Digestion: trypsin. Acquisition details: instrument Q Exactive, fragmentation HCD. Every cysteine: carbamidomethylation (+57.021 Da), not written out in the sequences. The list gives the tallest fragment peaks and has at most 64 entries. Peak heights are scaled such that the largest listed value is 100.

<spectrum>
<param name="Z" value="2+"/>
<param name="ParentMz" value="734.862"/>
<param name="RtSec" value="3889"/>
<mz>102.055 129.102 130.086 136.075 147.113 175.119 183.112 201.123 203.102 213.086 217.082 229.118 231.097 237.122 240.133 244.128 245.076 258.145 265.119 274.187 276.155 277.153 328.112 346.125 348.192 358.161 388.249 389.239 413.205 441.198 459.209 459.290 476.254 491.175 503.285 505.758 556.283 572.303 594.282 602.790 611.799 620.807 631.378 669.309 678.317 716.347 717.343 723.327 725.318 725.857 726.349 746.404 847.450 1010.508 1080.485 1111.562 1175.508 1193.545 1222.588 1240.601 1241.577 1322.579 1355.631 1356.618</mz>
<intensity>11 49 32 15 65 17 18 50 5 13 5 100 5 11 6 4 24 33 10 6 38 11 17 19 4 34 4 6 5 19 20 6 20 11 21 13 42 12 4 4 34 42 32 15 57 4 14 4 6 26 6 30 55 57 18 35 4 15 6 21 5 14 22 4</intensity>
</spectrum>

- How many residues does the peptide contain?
  Its length is 12 residues.

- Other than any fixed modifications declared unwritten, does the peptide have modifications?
  No reportable modification.

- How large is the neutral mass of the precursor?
  1467.709 Da, from (m/z − 1.00728) × 2.

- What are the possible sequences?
  IDETYTDKNIEK, probability 99%

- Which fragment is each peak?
  102.055 E immonium, 129.102 y1-H2O, 130.086 y1-NH3, 136.075 Y immonium, 147.113 y1, 201.123 a2, 203.102 int. ET-CO, 213.086 int. ET-H2O, 217.082 int. TD, 229.118 b2, 231.097 int. ET, 237.122 int. TY-CO, 244.128 int. DK, 245.076 int. DE, 258.145 y2-H2O, 265.119 int. TY, 276.155 y2, 328.112 int. DET-H2O, 346.125 int. DET, 358.161 b3, 389.239 y3, 441.198 b4-H2O, 459.209 b4, 503.285 y4, 505.758 y8(2+), 556.283 y9(2+), 611.799 y10-H2O(2+), 620.807 y10(2+), 631.378 y5, 669.309 y11-H2O(2+), 678.317 y11(2+), 723.327 b6, 725.857 precursor-H2O(2+), 726.349 precursor-NH3(2+), 746.404 y6, 847.450 y7, 1010.508 y8, 1080.485 b9, 1111.562 y9, 1222.588 y10-H2O, 1240.601 y10, 1355.631 y11

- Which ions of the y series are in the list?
  y1, y2, y3, y4, y5, y6, y7, y8, y9, y10 and y11.

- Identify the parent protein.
  Hydroxymethylglutaryl-CoA synthase (TRIADDRAFT_27878, B3S1Q3, Trichoplax adhaerens), residues 296 to 307.

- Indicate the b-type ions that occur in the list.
  b2, b3, b4, b6 and b9.

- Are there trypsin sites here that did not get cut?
  Missed sites: 1, after K8.